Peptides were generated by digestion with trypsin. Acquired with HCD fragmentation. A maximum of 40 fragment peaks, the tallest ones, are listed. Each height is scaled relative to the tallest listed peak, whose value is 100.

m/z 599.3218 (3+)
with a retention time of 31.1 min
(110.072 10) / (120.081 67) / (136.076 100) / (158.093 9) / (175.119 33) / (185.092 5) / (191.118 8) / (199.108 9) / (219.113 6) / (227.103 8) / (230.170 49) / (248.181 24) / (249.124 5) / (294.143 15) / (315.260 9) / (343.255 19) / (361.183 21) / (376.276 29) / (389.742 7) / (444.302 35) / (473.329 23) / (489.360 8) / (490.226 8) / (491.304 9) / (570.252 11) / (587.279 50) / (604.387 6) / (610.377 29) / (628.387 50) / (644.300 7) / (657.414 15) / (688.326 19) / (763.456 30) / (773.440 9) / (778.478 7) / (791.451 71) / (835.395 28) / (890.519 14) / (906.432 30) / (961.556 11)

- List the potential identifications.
  (+229.16)-ITPSYVAFTPEGER (prob. 0.99)

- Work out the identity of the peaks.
  120.081,F immonium
136.076,Y immonium
158.093,y_1-NH3
175.119,y_1
185.092,internal PS
191.118,internal AF-CO
199.108,internal TP
219.113,internal AF
227.103,internal PE
230.170,intact tag
249.124,internal FT
294.143,y_5^2
315.260,a_1
343.255,b_1
361.183,y_3
444.302,b_2
490.226,y_4
570.252,y_5-NH3
587.279,y_5
610.377,b_4-H2O
628.387,b_4
688.326,y_6
763.456,a_5
773.440,b_5-H2O
791.451,b_5
835.395,y_7
890.519,b_6
906.432,y_8
961.556,b_7